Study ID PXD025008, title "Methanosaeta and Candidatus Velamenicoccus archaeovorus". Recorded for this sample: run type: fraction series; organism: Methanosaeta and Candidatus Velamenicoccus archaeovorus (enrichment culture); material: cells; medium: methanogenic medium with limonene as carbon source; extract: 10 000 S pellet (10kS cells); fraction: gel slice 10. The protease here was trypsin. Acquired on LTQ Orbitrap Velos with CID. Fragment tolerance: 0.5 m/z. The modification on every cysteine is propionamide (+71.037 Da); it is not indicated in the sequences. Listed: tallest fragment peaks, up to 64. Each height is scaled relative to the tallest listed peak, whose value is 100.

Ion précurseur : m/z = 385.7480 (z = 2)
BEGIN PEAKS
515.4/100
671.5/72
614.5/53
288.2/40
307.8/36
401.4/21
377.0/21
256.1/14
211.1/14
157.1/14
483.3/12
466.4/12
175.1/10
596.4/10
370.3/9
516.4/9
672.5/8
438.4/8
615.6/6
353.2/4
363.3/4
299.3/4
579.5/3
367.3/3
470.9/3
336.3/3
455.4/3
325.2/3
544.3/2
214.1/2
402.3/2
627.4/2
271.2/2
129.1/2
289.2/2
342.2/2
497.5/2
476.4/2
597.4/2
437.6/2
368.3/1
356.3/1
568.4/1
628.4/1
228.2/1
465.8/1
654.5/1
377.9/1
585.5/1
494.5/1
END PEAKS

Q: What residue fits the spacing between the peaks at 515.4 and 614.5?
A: The residue matching the gap of 99.1 is valine (V), residue mass 99.1.

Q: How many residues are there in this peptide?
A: The peptide is 7 residues long.

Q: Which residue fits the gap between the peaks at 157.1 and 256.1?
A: The interval measures 99.0 and matches valine (V), residue mass 99.1.

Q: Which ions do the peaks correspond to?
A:
y1 175.1
y2 288.2
y3 401.4
y4 515.4
y5 614.5
y5++ 307.8
y6 671.5
y6++ 336.3
b2 157.1
b3 256.1
b4 370.3
b5 483.3
b6 596.4
y2-NH3 271.2
b4-NH3 353.2
b5-NH3 466.4
b6-NH3 579.5
a5 455.4
precursor-H2O++ 377.0
y3 M+1 402.3
y4 M+1 516.4
y5 M+1 615.6
y6 M+1 672.5

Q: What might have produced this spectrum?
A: VGVNIIR 0.98

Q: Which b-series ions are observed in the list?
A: b2, b3, b4, b5 and b6.

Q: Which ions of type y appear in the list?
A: y1, y2, y3, y4, y5 and y6.